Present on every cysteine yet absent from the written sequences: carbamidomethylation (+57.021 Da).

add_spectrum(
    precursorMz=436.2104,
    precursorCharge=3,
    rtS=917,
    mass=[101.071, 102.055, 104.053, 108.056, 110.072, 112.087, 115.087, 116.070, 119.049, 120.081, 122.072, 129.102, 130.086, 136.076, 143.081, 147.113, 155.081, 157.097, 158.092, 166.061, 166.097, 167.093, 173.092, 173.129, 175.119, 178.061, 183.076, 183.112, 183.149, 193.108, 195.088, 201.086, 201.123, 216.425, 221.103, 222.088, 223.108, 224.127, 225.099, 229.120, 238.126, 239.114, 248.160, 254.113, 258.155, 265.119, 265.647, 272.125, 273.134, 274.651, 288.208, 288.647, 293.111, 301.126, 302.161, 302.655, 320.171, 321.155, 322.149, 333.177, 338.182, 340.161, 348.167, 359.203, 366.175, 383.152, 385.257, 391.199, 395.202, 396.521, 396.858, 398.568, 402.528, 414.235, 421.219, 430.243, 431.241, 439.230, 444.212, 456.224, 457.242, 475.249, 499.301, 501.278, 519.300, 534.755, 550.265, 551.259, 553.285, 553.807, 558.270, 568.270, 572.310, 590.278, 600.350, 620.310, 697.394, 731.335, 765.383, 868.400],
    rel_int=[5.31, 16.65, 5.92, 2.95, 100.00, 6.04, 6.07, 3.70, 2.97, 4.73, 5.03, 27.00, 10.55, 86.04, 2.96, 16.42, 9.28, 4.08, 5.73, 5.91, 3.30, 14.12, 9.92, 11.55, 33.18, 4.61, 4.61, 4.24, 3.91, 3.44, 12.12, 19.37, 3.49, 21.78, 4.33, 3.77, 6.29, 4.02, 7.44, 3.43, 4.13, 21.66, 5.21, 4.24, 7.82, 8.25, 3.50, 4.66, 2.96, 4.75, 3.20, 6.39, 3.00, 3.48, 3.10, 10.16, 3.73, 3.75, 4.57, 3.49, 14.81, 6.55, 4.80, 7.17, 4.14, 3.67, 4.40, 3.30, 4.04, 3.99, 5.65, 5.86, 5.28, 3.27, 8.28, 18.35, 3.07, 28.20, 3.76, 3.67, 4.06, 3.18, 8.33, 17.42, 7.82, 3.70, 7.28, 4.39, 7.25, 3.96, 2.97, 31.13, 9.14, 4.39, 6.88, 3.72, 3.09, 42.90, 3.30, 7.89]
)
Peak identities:
- 175.119: y1
- 338.182: y2
- 568.270: y4
- 731.335: y5
- 366.175: y5++
- 534.755: y8++
- 402.528: y9+++
- 239.114: b2
- 340.161: b3
- 439.230: b4
- 288.647: b5++
- 868.400: b7
- 158.092: y1-NH3
- 320.171: y2-H2O
- 321.155: y2-NH3
- 550.265: y4-H2O
- 221.103: b2-H2O
- 322.149: b3-H2O
- 421.219: b4-H2O
- 173.129: int(TV-CO)
- 183.112: int(TV-H2O)
- 201.123: int(TV)
- 265.119: int(TY)
- 293.111: int(YE)
- 102.055: imm E
- 110.072: imm H
- 112.087: imm R-NH3
- 136.076: imm Y
Candidates, best first:
- THTVHYETYR (prob. 0.99)
PTMs: none
Elemental formula: C58H83N17O18
Explained intensity: 51%
Bonds covered: 9 of 9
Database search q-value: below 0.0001
Observed mass: 1305.609 Da
Order not shown by the fragments: none

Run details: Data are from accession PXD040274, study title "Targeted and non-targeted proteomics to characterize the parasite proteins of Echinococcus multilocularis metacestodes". In terms of species, the sample is from Echinococcus multilocularis. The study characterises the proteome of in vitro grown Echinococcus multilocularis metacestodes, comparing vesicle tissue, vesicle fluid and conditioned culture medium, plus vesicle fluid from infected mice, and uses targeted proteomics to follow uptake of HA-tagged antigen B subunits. Peptides were produced with trypsin as the protease. Peptide fragmentation: HCD.